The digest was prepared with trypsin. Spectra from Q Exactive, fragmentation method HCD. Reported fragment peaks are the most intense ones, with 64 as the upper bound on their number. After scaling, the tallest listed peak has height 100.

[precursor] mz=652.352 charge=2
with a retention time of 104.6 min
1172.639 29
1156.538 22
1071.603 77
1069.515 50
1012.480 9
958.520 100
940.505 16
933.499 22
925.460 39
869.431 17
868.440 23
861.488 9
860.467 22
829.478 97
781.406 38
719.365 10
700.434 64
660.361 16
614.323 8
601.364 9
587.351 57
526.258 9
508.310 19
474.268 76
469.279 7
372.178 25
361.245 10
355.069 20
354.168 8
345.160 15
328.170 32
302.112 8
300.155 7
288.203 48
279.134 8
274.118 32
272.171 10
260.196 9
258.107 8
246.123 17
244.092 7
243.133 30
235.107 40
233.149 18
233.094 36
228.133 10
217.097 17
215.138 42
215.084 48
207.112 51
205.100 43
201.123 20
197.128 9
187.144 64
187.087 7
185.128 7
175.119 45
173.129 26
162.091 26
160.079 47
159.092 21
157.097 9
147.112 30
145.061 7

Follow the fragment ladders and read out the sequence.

Precursor neutral mass is 1302.689 Da (m/z 652.352, charge state 2+).

We read the y series from the C-terminus, starting from water plus a proton (19.018):
y1 175.119: +156.101 = R
y2 288.203: +113.084 = L/I
y 474.268: +186.065 = a gap that fits W, or A + D, or E + G (order open)
y 587.351: +113.083 = L/I
y 700.434: +113.083 = L/I
y 829.478: +129.044 = E
y 958.520: +129.042 = E
y 1071.603: +113.083 = L/I
Going from the last y ion to the whole peptide (MH+): 232.09 = a gap that fits M + T (order open)

These singly charged ions give only part of the sequence: {232.09}LEELL{186.065}LR. I and L are not distinguished.

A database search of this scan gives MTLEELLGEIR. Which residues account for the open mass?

232.09 = MT (calculated 232.088)
186.065 = GE (calculated 186.064)
Total: 1302.685 Da calculated, 1302.689 Da from the precursor.

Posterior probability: 99%
Fragment annotation:
175.119: y1
288.203: y2
474.268: y4
587.351: y5
700.434: y6
829.478: y7
958.520: y8
1071.603: y9
233.094: b2
940.505: y8-H2O
215.084: b2-H2O
328.170: b3-H2O
205.100: a2
187.144: TL-CO internal
197.128: TL-H2O internal
215.138: TL internal
243.133: LE internal
300.155: LGE internal
354.168: LEE-H2O internal
372.178: LEE internal